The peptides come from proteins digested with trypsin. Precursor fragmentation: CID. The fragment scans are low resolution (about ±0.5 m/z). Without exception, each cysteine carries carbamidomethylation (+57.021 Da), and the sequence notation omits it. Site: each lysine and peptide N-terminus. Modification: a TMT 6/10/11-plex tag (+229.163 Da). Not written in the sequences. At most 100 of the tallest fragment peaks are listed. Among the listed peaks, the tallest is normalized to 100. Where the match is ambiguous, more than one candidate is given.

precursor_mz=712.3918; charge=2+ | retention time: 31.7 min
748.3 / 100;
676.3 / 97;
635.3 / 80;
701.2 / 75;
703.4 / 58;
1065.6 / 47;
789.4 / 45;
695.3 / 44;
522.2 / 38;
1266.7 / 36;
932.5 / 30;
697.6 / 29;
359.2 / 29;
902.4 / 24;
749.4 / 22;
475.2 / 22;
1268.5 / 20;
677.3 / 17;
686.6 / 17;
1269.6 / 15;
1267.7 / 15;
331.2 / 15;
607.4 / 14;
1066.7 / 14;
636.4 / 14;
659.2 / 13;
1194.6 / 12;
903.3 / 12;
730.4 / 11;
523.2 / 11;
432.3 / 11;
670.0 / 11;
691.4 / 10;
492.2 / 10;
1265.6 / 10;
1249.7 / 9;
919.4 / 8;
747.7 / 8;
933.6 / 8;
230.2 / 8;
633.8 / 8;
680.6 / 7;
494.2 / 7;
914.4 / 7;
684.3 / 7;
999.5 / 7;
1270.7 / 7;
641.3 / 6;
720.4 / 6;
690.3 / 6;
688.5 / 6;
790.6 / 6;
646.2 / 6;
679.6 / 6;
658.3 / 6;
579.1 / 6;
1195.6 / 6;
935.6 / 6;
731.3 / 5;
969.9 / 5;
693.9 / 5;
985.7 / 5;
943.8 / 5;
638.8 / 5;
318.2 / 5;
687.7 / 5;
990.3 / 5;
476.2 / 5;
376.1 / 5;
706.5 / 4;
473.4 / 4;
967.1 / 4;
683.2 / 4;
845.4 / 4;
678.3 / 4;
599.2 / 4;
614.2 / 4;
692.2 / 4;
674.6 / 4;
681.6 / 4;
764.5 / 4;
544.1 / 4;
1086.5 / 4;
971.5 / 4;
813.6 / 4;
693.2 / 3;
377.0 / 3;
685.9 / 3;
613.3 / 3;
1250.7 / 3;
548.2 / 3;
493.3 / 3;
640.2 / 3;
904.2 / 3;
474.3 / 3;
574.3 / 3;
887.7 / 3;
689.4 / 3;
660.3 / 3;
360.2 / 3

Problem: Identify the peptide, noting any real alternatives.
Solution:
- EYIIPSPGYR (confidence 99%)

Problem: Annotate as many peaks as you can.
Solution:
- 492.2: y4
- 676.3: y6
- 789.4: y7
- 902.4: y8
- 1065.6: y9
- 359.2: b1
- 522.2: b2
- 635.3: b3
- 748.3: b4
- 845.4: b5
- 932.5: b6
- 1086.5: b8
- 1249.7: b9
- 475.2: y4-NH3
- 658.3: y6-H2O
- 659.2: y6-NH3
- 730.4: b4-H2O
- 914.4: b6-H2O
- 331.2: a1
- 494.2: a2
- 607.4: a3
- 720.4: a4
- 703.4: precursor-H2O^2
- 360.2: b1 iso1
- 476.2: y4-NH3 iso1
- 493.3: y4 iso1
- 523.2: b2 iso1
- 636.4: b3 iso1
- 660.3: y6-NH3 iso1
- 677.3: y6 iso1
- 731.3: b4-H2O iso1
- 749.4: b4 iso1
- 790.6: y7 iso1
- 903.3: y8 iso1
- 933.6: b6 iso1
- 1066.7: y9 iso1
- 1250.7: b9 iso1

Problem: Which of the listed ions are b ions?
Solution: b1, b2, b3, b4, b5, b6, b8 and b9.